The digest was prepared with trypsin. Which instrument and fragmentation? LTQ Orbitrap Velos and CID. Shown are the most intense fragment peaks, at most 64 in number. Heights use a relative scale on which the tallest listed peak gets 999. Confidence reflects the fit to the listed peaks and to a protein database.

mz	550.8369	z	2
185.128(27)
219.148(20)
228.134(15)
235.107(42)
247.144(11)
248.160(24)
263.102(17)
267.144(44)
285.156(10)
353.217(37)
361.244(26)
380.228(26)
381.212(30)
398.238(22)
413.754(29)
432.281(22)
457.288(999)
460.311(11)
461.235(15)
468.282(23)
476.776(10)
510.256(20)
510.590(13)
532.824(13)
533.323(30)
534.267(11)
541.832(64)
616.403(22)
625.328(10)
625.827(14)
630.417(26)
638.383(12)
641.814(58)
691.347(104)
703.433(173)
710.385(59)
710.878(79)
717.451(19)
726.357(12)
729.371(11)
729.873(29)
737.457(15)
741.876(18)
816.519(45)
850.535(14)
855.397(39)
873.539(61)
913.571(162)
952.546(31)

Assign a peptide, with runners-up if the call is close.
INGISAIALTK
Match confidence: almost certain, 99%

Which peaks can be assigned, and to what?
248.160	y2
361.244	y3
432.281	y4
616.403	y6
703.433	y7
816.519	y8
873.539	y9
228.134	b2
285.156	b3
398.238	b4
267.144	b3-H2O
380.228	b4-H2O
381.212	b4-NH3
541.832	p-H2O^2